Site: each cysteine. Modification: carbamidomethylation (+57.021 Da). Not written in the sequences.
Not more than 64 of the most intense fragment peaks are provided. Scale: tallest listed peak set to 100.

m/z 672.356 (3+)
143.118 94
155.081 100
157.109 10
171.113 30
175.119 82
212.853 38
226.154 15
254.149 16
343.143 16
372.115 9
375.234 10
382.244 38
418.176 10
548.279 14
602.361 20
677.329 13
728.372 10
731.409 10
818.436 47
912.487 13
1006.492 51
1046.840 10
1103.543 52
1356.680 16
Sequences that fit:
- GICSIKPGVPGMSENITVR [fairly high, 90%]
Bond coverage: 10 of 18
Neutral mass: 2014.046 Da
Order taken from the database: G1-I2, C3-S4, I5-K6, P7-V9, G11-M12, N15-I16, T17-V18
Marked peaks: a2 143.12, int. PG 155.08, y1-18 157.11, b2 171.11, y1 175.12, int. KP 226.15, int. PGV 254.15, y3 375.23, int. KPGV 382.24, b4 418.18, y5 602.36, y6 731.41, y7 818.44, b9 912.49, y9 1006.49, y10 1103.54, y13 1356.68

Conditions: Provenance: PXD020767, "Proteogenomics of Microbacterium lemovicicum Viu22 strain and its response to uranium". Sampled organism(s): Microbacterium sp. LEw-1055. Sample details: strain: Viu22. Digestion was done with trypsin. Spectrometer: Q Exactive HF.